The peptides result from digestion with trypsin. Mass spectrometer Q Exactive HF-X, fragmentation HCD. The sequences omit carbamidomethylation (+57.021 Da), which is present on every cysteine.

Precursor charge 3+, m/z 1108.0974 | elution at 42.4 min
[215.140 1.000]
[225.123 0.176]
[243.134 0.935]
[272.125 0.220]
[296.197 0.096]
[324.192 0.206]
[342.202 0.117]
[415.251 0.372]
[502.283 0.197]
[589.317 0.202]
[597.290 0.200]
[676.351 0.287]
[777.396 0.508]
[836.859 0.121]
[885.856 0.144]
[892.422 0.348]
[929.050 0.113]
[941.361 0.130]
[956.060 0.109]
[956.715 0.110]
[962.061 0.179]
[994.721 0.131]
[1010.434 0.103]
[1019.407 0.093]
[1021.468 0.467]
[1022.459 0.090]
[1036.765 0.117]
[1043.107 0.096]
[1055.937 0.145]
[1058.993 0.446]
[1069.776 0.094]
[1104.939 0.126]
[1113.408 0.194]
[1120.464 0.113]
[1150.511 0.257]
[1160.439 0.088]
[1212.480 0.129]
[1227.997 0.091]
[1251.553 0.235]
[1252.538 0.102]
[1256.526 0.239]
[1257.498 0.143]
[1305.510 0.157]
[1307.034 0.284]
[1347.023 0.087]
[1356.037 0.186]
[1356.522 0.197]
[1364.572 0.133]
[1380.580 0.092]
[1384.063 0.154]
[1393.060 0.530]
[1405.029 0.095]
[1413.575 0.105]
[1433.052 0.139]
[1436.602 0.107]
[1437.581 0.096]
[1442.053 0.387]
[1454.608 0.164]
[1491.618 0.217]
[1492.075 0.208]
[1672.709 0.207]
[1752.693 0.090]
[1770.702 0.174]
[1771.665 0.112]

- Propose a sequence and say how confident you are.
  ELVGDTGSQEGDHEPS(+79.97)GS(+79.97)ETEEDTSSSPHR(+6.02) 0.98

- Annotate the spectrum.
    215.140 a2
  225.123 b2-H2O
  243.134 b2
  272.125 VGD internal
  324.192 b3-H2O
  342.202 b3
  415.251 y3
  502.283 y4
  589.317 y5
  597.290 b6-H2O
  676.351 y6
  777.396 y7
  885.856 y16-H3PO4^2
  892.422 y8
  1021.468 y9
  1104.939 y20-H3PO4^2
  1150.511 y10
  1251.553 y11
  1305.510 y24-H3PO4^2
  1356.037 y25-H3PO4^2
  1405.029 y25^2
  1436.602 b14-H2O
  1437.581 b14-NH3
  1442.053 y27-H3PO4^2
  1454.608 b14
  1770.702 y16-H3PO4